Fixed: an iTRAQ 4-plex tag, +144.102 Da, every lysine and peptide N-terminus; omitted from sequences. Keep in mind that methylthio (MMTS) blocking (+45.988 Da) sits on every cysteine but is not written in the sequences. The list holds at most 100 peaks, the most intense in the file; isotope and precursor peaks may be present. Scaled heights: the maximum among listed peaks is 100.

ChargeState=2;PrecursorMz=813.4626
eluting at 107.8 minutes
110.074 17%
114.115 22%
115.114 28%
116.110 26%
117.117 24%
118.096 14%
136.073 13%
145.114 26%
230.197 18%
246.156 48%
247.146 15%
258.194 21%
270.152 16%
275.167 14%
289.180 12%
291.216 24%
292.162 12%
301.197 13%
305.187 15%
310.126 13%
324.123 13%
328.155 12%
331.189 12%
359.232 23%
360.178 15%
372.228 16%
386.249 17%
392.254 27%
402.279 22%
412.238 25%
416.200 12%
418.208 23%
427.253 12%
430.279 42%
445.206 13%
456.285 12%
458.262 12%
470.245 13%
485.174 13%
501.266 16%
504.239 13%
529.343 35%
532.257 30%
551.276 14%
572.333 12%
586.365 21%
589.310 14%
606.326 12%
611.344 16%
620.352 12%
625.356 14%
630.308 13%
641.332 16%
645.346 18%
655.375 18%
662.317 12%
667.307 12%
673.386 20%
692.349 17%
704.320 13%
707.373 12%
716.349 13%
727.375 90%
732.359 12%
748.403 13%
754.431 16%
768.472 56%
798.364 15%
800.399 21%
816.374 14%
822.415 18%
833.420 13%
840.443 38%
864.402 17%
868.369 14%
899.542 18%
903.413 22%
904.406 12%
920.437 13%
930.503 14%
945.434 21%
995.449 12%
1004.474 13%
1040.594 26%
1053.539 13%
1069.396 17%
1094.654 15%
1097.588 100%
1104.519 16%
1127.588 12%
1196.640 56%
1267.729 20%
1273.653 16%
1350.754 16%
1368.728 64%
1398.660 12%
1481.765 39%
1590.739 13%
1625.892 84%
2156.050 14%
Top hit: LTAVGSILPATPDAR
Estimated confidence: 0.99
Could also be: none close
Chemical formula: C69[13C]3H124N19[15N]O22
Protein: Thiamine-monophosphate kinase (thiL, A0A2W1K5C5)
Organism: Acidithiobacillus ferrooxidans
Neutral mass: 1624.911 Da
Stretches of unproven order: A10-D13, A14-R15
What each peak is:
246.156  y2+
630.308  y6+
727.375  y7+
840.443  y8+
1040.594  y10+
1097.588  y11+
1196.640  y12+
1368.728  y14+
258.194  b1+
359.232  b2+
430.279  b3+
529.343  b4+
586.365  b5+
673.386  b6+
625.356  y13-H2O++
1350.754  y14-H2O+
655.375  b6-H2O+
768.472  b7-H2O+
230.197  a1+
402.279  a3+
114.115  reporter ion
115.114  reporter ion
116.110  reporter ion
117.117  reporter ion

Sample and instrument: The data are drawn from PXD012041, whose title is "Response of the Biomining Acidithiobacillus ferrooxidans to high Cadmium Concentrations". The specimen is from Acidithiobacillus ferrooxidans ATCC 53993. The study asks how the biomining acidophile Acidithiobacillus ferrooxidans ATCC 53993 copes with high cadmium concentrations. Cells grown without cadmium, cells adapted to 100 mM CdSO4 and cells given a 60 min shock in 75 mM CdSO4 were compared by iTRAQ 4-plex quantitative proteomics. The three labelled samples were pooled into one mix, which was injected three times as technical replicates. Protease used: trypsin. Run on TripleTOF 5600.